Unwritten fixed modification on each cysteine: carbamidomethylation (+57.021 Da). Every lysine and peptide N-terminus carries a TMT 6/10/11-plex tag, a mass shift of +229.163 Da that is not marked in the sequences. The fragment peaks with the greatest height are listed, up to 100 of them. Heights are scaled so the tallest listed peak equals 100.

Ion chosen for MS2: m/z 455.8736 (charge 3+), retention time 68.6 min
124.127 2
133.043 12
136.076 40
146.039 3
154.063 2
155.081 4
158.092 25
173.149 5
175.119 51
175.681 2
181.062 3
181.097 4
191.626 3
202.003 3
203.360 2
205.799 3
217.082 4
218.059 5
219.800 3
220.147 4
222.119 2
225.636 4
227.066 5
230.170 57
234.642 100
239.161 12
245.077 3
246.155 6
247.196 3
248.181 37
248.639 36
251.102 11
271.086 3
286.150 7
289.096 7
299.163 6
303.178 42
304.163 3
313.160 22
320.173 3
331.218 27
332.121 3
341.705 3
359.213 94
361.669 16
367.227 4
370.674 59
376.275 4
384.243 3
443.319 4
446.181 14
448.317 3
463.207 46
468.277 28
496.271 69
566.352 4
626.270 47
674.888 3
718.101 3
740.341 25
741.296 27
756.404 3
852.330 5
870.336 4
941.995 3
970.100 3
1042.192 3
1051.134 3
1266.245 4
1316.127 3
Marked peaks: y1+ at 175.119, y2+ at 246.155, y3+ at 303.178, y4+ at 463.207, y5+ at 626.270, y6+ at 741.296, y7+ at 870.336, b1+ at 359.213, b2+ at 496.271, b2++ at 248.639, b3++ at 313.160, b4+ at 740.341, b4++ at 370.674, y1-NH3+ at 158.092, y3-NH3+ at 286.150, y4-NH3+ at 446.181, y7-H2O+ at 852.330, b4-H2O++ at 361.669, a1+ at 331.218, a2+ at 468.277, int ED-CO at 217.082, int CG at 218.059, int ED-H2O at 227.066, int ED at 245.077, int CGA at 289.096, immonium C(cam) at 133.043, immonium Y at 136.076, intact tag at 230.170
Best match: EHEDYCGAR 0.99
Formula: C53[13C]4H85N16[15N]O20S
Calculated mass: 1364.5982 Da
Mass error: +0.6 ppm
Intensity explained: 74%
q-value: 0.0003
Source protein: TRAF-type zinc finger domain-containing protein 1 (TRAFD1, O14545)

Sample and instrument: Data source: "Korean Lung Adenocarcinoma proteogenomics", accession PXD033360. The sample was prepared from Homo sapiens. Recorded for this sample: material: lung tissue; clinical group: never-smoker lung adenocarcinoma without EGFR or ALK alteration; extract: tryptic peptides, high-pH reversed-phase fraction, global proteome; fraction: 18. Proteolytic enzyme: trypsin. Spectra from Q Exactive, fragmentation method HCD.